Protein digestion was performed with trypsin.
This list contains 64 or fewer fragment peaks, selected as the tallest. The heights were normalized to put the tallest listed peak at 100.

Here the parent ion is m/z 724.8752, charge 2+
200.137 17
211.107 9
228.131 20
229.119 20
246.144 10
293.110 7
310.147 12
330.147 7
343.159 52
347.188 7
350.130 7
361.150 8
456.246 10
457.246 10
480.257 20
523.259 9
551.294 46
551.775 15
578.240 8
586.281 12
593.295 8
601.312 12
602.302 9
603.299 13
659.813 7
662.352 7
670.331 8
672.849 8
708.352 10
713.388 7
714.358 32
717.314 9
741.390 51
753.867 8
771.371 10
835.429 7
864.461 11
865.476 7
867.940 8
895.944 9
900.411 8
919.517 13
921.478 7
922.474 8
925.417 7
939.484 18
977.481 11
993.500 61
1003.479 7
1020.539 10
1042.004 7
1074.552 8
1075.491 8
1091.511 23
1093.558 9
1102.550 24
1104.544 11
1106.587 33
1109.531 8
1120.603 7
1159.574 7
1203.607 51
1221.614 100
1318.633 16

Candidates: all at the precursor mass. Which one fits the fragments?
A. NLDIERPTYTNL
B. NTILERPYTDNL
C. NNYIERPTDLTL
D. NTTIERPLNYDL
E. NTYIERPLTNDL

Answer: A
A count of matched b and y ions gives 16 for A, 3 for B, 0 for C, 0 for D and 0 for E.

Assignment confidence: almost certain, 99%
Assignments: 200.137 [a2], 211.107 [b2-NH3], 228.131 [b2], 229.119 [y2-NH3], 246.144 [y2], 343.159 [b3], 347.188 [y3], 456.246 [b4], 551.775 [b9^2], 593.295 [y5-H2O], 602.302 [b10^2], 708.352 [y6], 713.388 [a6], 741.390 [b6], 864.461 [y7], 921.478 [b8-H2O], 922.474 [b8-NH3], 939.484 [b8], 993.500 [y8], 1074.552 [a9], 1102.550 [b9], 1106.587 [y9], 1203.607 [b10], 1221.614 [y10]